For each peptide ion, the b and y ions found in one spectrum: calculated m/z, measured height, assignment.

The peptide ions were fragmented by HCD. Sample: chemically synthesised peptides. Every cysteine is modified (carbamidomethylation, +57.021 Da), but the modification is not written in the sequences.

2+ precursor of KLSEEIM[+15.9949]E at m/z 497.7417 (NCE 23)
148.060: 48% <y1+> / 242.186: 6% <b2+>
295.096: 59% <y2+> / 329.218: 4% <b3+>
350.697: 9% <b6++> / 408.180: 11% <y3+>
424.215: 52% <b7++> / 458.261: 6% <b4+>
537.222: 3% <y4+> / 587.304: 24% <b5+>
666.265: 1% <y5+> / 700.388: 100% <b6+>
753.297: 4% <y6+> / 847.423: 53% <b7+>

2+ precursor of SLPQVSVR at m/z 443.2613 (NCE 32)
175.119: 8% <y1+> / 201.123: 10% <b2+>
274.187: 2% <y2+> / 343.203: 99% <y6++>
361.219: 16% <y3+> / 460.288: 56% <y4+>
588.346: 48% <y5+> / 685.399: 100% <y6+>

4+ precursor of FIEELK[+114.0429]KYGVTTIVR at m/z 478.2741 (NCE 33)
175.119: 28% <y1+> / 194.139: 5% <y3++>
244.663: 5% <y4++> / 261.160: 36% <b2+>
274.187: 73% <y2+> / 295.187: 5% <y5++>
387.271: 87% <y3+> / 390.202: 12% <b3+>
488.319: 100% <y4+> / 507.631: 1% <y12+++>
518.811: 7% <y9++> / 519.245: 10% <b4+>
588.340: 2% <y14+++> / 589.367: 56% <y5+>
632.329: 4% <b5+> / 639.880: 9% <y10++>
688.435: 3% <y6+> / 696.422: 4% <y11++>
745.457: 12% <y7+> / 760.943: 5% <y12++>
825.465: 4% <y13++> / 874.467: 2% <b6+>
908.520: 8% <y8+> / 1036.615: 5% <y9+>
1165.625: 1% <b8+>

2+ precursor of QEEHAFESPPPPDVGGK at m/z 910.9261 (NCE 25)
147.113: 2% <y1+> / 204.134: 4% <y2+>
258.108: 3% <b2+> / 261.156: 18% <y3+>
360.224: 31% <y4+> / 387.151: 5% <b3+>
475.251: 3% <y5+> / 524.210: 12% <b4+>
572.304: 12% <y6+> / 595.247: 24% <b5+>
669.357: 23% <y7+> / 717.854: 21% <y14++>
731.318: 1% <b13++> / 742.315: 17% <b6+>
766.409: 29% <y8+> / 780.852: 1% <b14++>
782.376: 12% <y15++> / 809.363: 2% <b15++>
837.873: 3% <b16++> / 846.897: 4% <y16++>
863.462: 100% <y9+> / 871.358: 23% <b7+>
950.494: 43% <y10+> / 958.390: 37% <b8+>
1055.443: 5% <b9+> / 1079.537: 21% <y11+>
1152.496: 5% <b10+> / 1226.605: 30% <y12+>
1249.548: 3% <b11+> / 1297.642: 21% <y13+>
1434.701: 4% <y14+> / 1461.628: 9% <b13+>
1560.697: 4% <b14+> / 1563.744: 2% <y15+>

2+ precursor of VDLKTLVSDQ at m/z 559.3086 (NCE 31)
147.076: 100% <y1+> / 215.103: 25% <b2+>
262.103: 51% <y2+> / 328.187: 8% <b3+>
349.135: 34% <y3+> / 448.204: 11% <y4+>
456.282: 8% <b4+> / 486.274: 3% <b9++>
557.329: 13% <b5+> / 662.336: 3% <y6+>
670.413: 34% <b6+> / 769.482: 40% <b7+>
790.430: 13% <y7+> / 856.514: 9% <b8+>
903.515: 23% <y8+> / 971.541: 18% <b9+>
1018.542: 14% <y9+>

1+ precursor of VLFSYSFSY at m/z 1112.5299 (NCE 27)
182.081: 4% <y1+> / 213.160: 100% <b2+>
269.113: 50% <y2+> / 360.228: 67% <b3+>
416.182: 38% <y3+> / 447.260: 88% <b4+>
503.214: 25% <y4+> / 610.324: 40% <b5+>
666.277: 35% <y5+> / 697.356: 52% <b6+>
753.309: 15% <y6+> / 844.424: 21% <b7+>
900.377: 19% <y7+> / 931.456: 17% <b8+>

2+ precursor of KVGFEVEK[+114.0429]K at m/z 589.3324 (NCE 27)
147.113: 8% <y1+> / 228.171: 13% <b2+>
285.192: 3% <b3+> / 389.251: 29% <y2+>
432.261: 3% <b4+> / 447.240: 1% <y6++>
516.280: 4% <b8++> / 518.293: 9% <y3+>
525.285: 6% <y8++> / 561.303: 10% <b5+>
617.362: 14% <y4+> / 660.372: 6% <b6+>
746.404: 17% <y5+> / 789.414: 17% <b7+>
893.473: 10% <y6+> / 950.494: 100% <y7+>
1031.552: 13% <b8+> / 1049.563: 52% <y8+>

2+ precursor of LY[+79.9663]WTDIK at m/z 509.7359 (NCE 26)
147.113: 30% <y1+> / 260.197: 100% <y2+>
357.121: 81% <b2+> / 375.224: 8% <y3+>
476.271: 14% <y4+> / 543.200: 20% <b3+>
644.248: 7% <b4+> / 662.351: 66% <y5+>
759.275: 45% <b5+> / 872.359: 3% <b6+>
905.380: 54% <y6+>

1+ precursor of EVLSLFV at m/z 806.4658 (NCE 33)
229.118: 100% <b2+> / 265.155: 56% <y2+>
342.202: 44% <b3+> / 429.234: 52% <b4+>
542.318: 19% <b5+>

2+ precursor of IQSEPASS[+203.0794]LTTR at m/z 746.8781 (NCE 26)
242.150: 77% <b2+> / 276.167: 1% <y2+>
329.182: 14% <b3+> / 458.225: 30% <b4+>
518.269: 2% <y8++> / 626.314: 1% <b6+>
690.336: 2% <y11++> / 713.346: 2% <b7+>
780.410: 5% <y5+> / 867.442: 5% <y6+>
938.479: 2% <y7+> / 1035.532: 100% <y8+>
1164.574: 9% <y9+> / 1251.606: 62% <y10+>